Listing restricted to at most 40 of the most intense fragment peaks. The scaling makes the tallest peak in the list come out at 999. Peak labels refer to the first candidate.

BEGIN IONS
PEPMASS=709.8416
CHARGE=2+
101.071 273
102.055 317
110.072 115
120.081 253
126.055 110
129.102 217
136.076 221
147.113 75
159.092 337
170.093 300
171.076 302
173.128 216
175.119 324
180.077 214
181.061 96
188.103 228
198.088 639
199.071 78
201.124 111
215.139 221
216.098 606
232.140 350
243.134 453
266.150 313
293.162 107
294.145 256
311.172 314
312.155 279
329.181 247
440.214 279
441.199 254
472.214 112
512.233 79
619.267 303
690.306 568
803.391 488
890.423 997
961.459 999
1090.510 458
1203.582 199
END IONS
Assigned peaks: 175.119 y1+; 232.140 y2+; 619.267 y5+; 690.306 y6+; 803.391 y7+; 890.423 y8+; 961.459 y9+; 1090.510 y10+; 1203.582 y11+; 216.098 b2+; 329.181 b3+; 472.214 y4-H2O+; 198.088 b2-H2O+; 199.071 b2-NH3+; 311.172 b3-H2O+; 312.155 b3-NH3+; 440.214 b4-H2O+; 441.199 b4-NH3+; 512.233 b5-NH3+; 101.071 a1+; 188.103 a2+; 173.128 internal-SL-CO; 201.124 internal-SL; 215.139 internal-LE-CO; 243.134 internal-LE; 102.055 imm. E
Assignment: QSLEASLAET[Formyl]EGR
Confidence: highly likely, 85%
Could also be: another sequence or form, less likely, 15%
Modifications: formylation on T10 | Formula: C57H95N17O25 | Monoisotopic mass: 1417.6685 Da | Mass error: +0.1 ppm | Matched intensity: 76% | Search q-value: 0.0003 | Protein: Keratin, type I cytoskeletal 10 (KRT10, P13645)

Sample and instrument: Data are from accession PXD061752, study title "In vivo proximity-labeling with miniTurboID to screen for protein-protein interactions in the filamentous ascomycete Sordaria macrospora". The biological source of the sample is Sordaria macrospora. Experimental condition: material: mycelium, biotin affinity-enriched proteins; medium: Biomalt maize medium. Protein digestion was performed with trypsin. Instrument | Q Exactive HF. Charge deconvolution was applied to those fragments whose charge was readable.